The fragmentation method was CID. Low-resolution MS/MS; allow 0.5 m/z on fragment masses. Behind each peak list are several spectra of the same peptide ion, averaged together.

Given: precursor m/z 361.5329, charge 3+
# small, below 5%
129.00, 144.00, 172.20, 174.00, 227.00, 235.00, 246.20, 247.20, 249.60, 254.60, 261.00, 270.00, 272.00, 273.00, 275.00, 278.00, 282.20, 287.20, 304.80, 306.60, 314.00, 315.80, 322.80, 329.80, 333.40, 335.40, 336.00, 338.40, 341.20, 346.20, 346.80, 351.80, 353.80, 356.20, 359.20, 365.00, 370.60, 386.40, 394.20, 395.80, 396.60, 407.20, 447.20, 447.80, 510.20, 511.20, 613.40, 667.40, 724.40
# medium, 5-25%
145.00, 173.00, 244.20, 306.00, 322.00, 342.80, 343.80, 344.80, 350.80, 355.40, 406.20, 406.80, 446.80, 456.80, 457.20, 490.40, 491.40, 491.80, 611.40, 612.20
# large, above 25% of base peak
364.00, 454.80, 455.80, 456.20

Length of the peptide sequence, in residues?
Residues: 10.

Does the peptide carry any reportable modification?
No, there is none to report.

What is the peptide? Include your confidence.
1) TAVSITEHPK: 99%

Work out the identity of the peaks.
a2+ (145.00) | b2+ (173.00) | b7-H2O++ (342.80) | b4+ (359.20) | y7++ (406.20) | y8++ (455.80) | y4+ (510.20) | y4+ iso1 (511.20) | y5+ (611.40) | y6+ (724.40)

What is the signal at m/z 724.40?
What appears at m/z 724.40 is y6+, namely the last 6 residues (ITEHPK), charge 1+.